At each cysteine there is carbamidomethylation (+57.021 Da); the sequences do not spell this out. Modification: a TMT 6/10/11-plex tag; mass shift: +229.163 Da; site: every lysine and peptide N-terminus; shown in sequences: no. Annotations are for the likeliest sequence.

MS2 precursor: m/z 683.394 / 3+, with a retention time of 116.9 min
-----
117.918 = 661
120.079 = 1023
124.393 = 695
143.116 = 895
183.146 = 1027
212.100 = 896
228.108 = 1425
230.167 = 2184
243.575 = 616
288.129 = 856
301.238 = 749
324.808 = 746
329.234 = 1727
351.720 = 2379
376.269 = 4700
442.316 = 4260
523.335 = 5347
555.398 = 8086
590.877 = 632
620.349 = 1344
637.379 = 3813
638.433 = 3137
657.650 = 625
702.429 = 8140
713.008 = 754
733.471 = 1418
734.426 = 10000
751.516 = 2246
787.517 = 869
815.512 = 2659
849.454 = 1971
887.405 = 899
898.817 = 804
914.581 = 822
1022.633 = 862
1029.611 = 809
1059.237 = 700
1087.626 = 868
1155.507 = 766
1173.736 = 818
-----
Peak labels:
* 376.27 = y1
* 523.34 = y2
* 637.38 = y3
* 734.43 = y4
* 849.45 = y5
* 329.23 = b1
* 442.32 = b2
* 555.40 = b3
* 702.43 = b4
* 815.51 = b5
* 914.58 = b6
* 1029.61 = b7
* 620.35 = y3-NH3
* 638.43 = b4-CH4SO
* 751.52 = b5-CH4SO
* 1022.63 = b8-CH4SO
* 301.24 = a1
* 787.52 = a5
* 212.10 = internal-PN
* 120.08 = F immonium
* 230.17 = intact tag
Candidate sequences:
  VLLM[+15.9949]LVDGIDPNFK, 99%
Molecular formula: C89[13C]8H160N18[15N]2O25S
Calculated mass: 2047.1793 Da
Share of listed intensity explained: 79%
Cleavages seen: 12 of 13
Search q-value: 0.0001
Protein's organism: Mus musculus
Residues the ladder does not order: G8-I9

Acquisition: Taxonomy: Mus musculus. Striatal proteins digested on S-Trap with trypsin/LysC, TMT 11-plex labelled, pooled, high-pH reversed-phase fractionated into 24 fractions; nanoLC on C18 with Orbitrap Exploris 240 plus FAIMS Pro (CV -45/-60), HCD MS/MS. Sample conditions: run type: fraction series; material: striatum; mixed conditions: vehicle + L-dopa and sitagliptin + L-dopa; fraction: fraction 01. Enzyme: trypsin. Tandem mass spectra were obtained on Orbitrap Exploris 240 by means of HCD fragmentation.